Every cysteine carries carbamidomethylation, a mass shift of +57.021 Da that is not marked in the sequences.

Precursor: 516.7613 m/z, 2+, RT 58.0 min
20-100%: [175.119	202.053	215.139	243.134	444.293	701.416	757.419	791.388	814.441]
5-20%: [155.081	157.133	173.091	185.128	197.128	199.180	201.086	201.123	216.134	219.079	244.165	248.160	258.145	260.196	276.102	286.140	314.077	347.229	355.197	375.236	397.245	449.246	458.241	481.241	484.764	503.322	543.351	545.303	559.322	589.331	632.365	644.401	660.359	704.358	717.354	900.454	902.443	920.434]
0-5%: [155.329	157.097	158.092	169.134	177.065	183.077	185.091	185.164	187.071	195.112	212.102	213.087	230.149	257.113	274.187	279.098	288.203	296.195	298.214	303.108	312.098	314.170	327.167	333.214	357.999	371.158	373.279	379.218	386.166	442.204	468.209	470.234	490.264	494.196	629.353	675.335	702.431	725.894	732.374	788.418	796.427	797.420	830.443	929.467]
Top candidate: AM[+15.9949]GPTDGLVR 99%
Elemental formula: C42H73N13O15S | Explained intensity: 34% | Bonds covered: 7 of 9 | Protein's organism: Aquifex aeolicus | Measured neutral mass: 1031.508 Da | Order not fixed by the main ion series: P4-T5, G7-L8
Explained peaks:
- 814.441: y_8
- 444.293: y_4
- 757.419: y_7
- 175.119: y_1
- 155.081: b_2-CH4SO
- 219.079: b_2
- 559.322: y_5
- 484.764: prec-CH4SO^2
- 276.102: b_3
- 449.246: y_9-CH4SO^2
- 481.241: y_9^2
- 286.140: internal DGL
- 796.427: y_8-H2O
- 371.158: internal GPTD
- 797.420: y_8-NH3
- 274.187: y_2
- 158.092: y_1-NH3
- 212.102: b_3-CH4SO

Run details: Biological source: Aquifex aeolicus. Sample details: strain: VF5; material: cells; medium: SME mineral medium with thiosulfate under H2/CO2; time: late exponential phase; extract: total protein extract (5% SDS), S-Trap digestion. Protein digestion was performed with trypsin. Data were collected with HCD fragmentation on Q Exactive.